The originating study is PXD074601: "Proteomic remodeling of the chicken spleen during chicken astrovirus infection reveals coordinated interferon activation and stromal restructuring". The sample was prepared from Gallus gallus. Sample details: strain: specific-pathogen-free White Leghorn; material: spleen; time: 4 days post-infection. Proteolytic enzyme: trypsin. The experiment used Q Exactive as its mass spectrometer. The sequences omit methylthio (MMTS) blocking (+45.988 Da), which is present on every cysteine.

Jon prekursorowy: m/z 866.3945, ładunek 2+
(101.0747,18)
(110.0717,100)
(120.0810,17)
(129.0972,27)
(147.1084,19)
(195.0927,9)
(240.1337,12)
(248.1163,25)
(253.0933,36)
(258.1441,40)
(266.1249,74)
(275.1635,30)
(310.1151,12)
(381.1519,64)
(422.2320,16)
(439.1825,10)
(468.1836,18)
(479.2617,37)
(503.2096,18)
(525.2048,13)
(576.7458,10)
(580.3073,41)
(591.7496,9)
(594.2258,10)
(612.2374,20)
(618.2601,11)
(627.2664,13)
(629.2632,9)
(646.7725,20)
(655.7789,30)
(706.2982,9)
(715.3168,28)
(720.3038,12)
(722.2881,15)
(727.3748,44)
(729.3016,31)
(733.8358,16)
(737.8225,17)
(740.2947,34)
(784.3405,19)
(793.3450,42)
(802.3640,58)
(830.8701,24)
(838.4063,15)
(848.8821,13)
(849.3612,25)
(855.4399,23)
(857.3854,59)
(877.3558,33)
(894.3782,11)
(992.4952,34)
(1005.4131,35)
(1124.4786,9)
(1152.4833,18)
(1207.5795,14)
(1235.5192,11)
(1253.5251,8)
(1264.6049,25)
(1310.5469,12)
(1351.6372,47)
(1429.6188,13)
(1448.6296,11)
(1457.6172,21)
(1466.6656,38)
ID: AGHDSGSQHQFTGFQK
Chance of being right: 0.99
Mass error: -1.0 ppm
Explained intensity: 83%
Protein's organism: Gallus gallus
Observed mass: 1730.774 Da
Order not fixed by the main ion series: none
Interpreted peaks: y4 at 479.2617 | y5 at 580.3073 | y6 at 727.3748 | y7 at 855.4399 | y8 at 992.4952 | y10 at 1207.5795 | y11 at 1264.6049 | y12 at 1351.6372 | y13 at 1466.6656 | y13 2+ at 733.8358 | y14 2+ at 802.3640 | y15 2+ at 830.8701 | b3 at 266.1249 | b4 at 381.1519 | b5 at 468.1836 | b6 at 525.2048 | b7 at 612.2374 | b8 at 740.2947 | b9 at 877.3558 | b9 2+ at 439.1825 | b10 at 1005.4131 | b10 2+ at 503.2096 | b11 at 1152.4833 | b11 2+ at 576.7458 | b12 at 1253.5251 | b12 2+ at 627.2664 | b13 at 1310.5469 | b13 2+ at 655.7789 | b14 at 1457.6172 | b15 2+ at 793.3450 | y2-NH3 at 258.1441 | y7-NH3 at 838.4063 | b3-H2O at 248.1163 | b7-H2O at 594.2258 | b8-H2O at 722.2881 | b12-H2O at 1235.5192 | b12-H2O 2+ at 618.2601 | b13-H2O 2+ at 646.7725 | b14-H2O 2+ at 720.3038 | b15-H2O 2+ at 784.3405 | a9 at 849.3612 | a11 at 1124.4786 | a14 at 1429.6188 | parent-H2O 2+ at 857.3854 | internal HD at 253.0933 | internal GHD at 310.1151 | imm. H at 110.0717 | imm. F at 120.0810